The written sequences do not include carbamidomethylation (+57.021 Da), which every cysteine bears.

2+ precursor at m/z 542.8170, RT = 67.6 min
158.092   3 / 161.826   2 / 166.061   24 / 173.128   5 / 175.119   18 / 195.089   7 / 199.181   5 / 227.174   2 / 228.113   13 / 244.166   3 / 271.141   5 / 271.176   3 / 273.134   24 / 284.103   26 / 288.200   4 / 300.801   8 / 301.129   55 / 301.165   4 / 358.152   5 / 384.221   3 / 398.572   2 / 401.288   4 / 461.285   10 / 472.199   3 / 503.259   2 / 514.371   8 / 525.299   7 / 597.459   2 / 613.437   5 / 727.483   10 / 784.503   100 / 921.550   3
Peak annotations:
y7: 784.50
b2: 301.13
a2: 273.13
y1: 175.12
y8²⁺: 461.29
y6: 727.48
y4: 514.37
int HG: 195.09
y5: 613.44
int IL-CO: 199.18
b3: 358.15
int GNV: 271.14
y3: 401.29
y2: 288.20
y1-NH3: 158.09
y2-NH3: 271.18
b4: 472.20
y8: 921.55
int GNVI: 384.22
int IL: 227.17
Peptide candidates:
#1 YHGNVILLR 0.99
Modifications: none
Molecular formula: C50H81N15O12
Explained intensity: 74%
Cleavages seen: 8 of 8
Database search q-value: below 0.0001
Order taken from the database: none

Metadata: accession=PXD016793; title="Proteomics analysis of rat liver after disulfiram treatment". The sample was prepared from Rattus norvegicus. Sample conditions: strain: Sprague-Dawley; material: liver; treatment: disulfiram; dose: 100 mg/kg body weight; medium: standard diet; time: 12 weeks. Protein cleavage by trypsin. Instrument used: Q Exactive. Fragmentation used: HCD.